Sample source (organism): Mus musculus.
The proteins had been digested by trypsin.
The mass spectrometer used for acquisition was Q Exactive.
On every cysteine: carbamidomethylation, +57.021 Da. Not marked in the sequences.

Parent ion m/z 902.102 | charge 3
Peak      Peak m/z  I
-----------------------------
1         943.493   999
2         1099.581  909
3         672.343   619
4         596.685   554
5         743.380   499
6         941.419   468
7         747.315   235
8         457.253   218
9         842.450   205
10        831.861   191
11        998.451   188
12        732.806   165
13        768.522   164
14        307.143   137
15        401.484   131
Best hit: SDPDHHIIEDM[Oxidation]WLGVTVASQGPAGR, highly likely
Chemical formula: C116H178N34O39S
Calculated monoisotopic mass: 2703.2711 Da
Protein match: Integrin alpha-3 (Itga3, Q62470)
Taxon: Mus musculus
Residues whose order the peaks leave open: S1-L13, S19-Q20, G21-R25
Explained peaks: y5 (457.253), y7 (672.343), y8 (743.380), y9 (842.450), y10 (943.493), y12 (1099.581), b14(2+) (831.861)